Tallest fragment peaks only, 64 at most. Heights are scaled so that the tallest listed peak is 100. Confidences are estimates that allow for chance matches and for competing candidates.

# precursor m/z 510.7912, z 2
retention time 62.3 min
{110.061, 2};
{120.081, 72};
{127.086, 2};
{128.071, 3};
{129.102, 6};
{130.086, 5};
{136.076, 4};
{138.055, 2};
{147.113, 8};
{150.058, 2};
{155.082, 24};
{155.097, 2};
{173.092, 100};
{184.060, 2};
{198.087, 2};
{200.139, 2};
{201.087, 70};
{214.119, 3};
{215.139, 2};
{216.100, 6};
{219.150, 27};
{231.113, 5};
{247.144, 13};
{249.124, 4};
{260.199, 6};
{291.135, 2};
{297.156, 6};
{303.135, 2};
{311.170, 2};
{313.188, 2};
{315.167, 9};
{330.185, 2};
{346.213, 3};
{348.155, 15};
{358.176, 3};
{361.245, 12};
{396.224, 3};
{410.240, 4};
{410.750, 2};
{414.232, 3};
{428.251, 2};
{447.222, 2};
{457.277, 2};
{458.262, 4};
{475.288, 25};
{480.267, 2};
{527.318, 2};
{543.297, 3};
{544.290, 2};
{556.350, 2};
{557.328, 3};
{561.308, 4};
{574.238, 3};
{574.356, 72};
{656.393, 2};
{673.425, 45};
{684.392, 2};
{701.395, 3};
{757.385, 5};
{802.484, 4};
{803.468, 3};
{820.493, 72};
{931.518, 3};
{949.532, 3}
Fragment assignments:
120.081,immonium F
129.102,y1-H2O
130.086,y1-NH3
147.113,y1
173.092,a2
198.087,int(NT-H2O)
201.087,b2
214.119,int(VN)
215.139,int(TL)
216.100,int(NT)
219.150,int(FV-CO)
247.144,int(FV)
260.199,y2
297.156,int(VNT-H2O)
313.188,int(VVN)
315.167,int(VNT)
346.213,int(FVV)
348.155,b3
361.245,y3
410.750,y7^2
414.232,int(VVNT)
428.251,int(VNTL)
447.222,b4
457.277,y4-H2O
458.262,y4-NH3
475.288,y4
556.350,y5-H2O
557.328,y5-NH3
574.356,y5
656.393,y6-NH3
673.425,y6
802.484,y7-H2O
803.468,y7-NH3
820.493,y7
931.518,y8-H2O
949.532,y8
Hits:
  AEFVVNTLK, firm, 99%
Mods: none; Precursor error: +2.6 ppm; Intensity explained: 86%; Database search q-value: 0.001; Order not fixed by the main ion series: none

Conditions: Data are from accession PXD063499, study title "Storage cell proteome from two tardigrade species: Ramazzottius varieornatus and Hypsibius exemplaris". Species in the dataset: Ramazzottius varieornatus and Hypsibius exemplaris. Experimental condition: material: storage cells; treatment: starved 48 h. The protease here was trypsin. MS2 spectra: HCD, acquired on Orbitrap Exploris 480.